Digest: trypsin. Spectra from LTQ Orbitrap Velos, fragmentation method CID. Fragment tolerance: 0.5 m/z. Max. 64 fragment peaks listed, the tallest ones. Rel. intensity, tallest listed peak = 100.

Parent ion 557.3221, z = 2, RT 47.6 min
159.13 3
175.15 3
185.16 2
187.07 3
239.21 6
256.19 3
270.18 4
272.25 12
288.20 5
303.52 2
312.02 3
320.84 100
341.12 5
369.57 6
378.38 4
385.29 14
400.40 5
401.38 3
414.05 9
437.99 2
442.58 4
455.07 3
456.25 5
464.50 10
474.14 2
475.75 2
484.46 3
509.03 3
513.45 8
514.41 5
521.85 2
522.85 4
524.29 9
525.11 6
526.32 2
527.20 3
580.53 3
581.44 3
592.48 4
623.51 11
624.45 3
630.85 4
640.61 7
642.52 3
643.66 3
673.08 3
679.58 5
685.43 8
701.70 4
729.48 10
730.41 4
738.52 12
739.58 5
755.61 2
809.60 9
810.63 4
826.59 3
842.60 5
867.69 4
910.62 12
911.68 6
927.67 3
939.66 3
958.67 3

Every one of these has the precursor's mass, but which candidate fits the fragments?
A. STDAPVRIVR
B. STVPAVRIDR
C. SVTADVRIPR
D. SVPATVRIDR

C

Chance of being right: 99%
Ion assignments: 159.13 is a2; 175.15 is y1; 270.18 is b3-H2O; 272.25 is y2; 288.20 is b3; 320.84 is y5^2+; 385.29 is y3; 414.05 is y7^2+; 456.25 is b5-H2O; 464.50 is y8^2+; 623.51 is y5-NH3; 624.45 is y5-NH3 isotope; 729.48 is b7; 730.41 is b7 isotope; 738.52 is y6-NH3; 739.58 is y6-NH3 isotope; 755.61 is y6; 809.60 is y7-NH3; 810.63 is y7-NH3 isotope; 826.59 is y7; 842.60 is b8; 910.62 is y8-NH3; 927.67 is y8; 939.66 is b9